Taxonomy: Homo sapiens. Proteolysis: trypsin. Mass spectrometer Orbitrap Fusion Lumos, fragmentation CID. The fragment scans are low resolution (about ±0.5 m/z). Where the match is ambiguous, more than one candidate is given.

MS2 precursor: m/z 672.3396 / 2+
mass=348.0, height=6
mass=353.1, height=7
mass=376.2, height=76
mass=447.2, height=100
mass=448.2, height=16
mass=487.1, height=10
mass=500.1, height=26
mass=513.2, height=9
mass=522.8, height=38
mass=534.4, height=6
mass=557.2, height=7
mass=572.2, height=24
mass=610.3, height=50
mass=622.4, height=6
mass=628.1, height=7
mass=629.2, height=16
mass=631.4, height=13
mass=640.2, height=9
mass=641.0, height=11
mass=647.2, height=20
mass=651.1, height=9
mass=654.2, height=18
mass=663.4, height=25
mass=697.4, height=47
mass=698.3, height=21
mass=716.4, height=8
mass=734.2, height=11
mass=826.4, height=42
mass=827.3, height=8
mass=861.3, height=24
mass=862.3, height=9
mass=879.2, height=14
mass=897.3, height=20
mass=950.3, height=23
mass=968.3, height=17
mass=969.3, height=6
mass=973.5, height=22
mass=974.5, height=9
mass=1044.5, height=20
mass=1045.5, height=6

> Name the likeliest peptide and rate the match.
EAVAM(+15.99)ESYAK(+229.16) (0.99)

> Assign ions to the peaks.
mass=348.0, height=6 [unassigned]
mass=353.1, height=7 [b4-H2O]
mass=376.2, height=76 [y1]
mass=447.2, height=100 [y2]
mass=448.2, height=16 [y2 iso1]
mass=487.1, height=10 [y6²⁺]
mass=500.1, height=26 [b5-H2O]
mass=513.2, height=9 [unassigned]
mass=522.8, height=38 [y7²⁺]
mass=534.4, height=6 [unassigned]
mass=557.2, height=7 [unassigned]
mass=572.2, height=24 [y8²⁺]
mass=610.3, height=50 [y3]
mass=622.4, height=6 [unassigned]
mass=628.1, height=7 [unassigned]
mass=629.2, height=16 [b6-H2O]
mass=631.4, height=13 [unassigned]
mass=640.2, height=9 [unassigned]
mass=641.0, height=11 [unassigned]
mass=647.2, height=20 [b6]
mass=651.1, height=9 [unassigned]
mass=654.2, height=18 [unassigned]
mass=663.4, height=25 [precursor-H2O²⁺]
mass=697.4, height=47 [y4]
mass=698.3, height=21 [y4 iso1]
mass=716.4, height=8 [unassigned]
mass=734.2, height=11 [b7]
mass=826.4, height=42 [y5]
mass=827.3, height=8 [y5 iso1]
mass=861.3, height=24 [unassigned]
mass=862.3, height=9 [unassigned]
mass=879.2, height=14 [b8-H2O]
mass=897.3, height=20 [b8]
mass=950.3, height=23 [b9-H2O]
mass=968.3, height=17 [b9]
mass=969.3, height=6 [b9 iso1]
mass=973.5, height=22 [y6]
mass=974.5, height=9 [y6 iso1]
mass=1044.5, height=20 [y7]
mass=1045.5, height=6 [y7 iso1]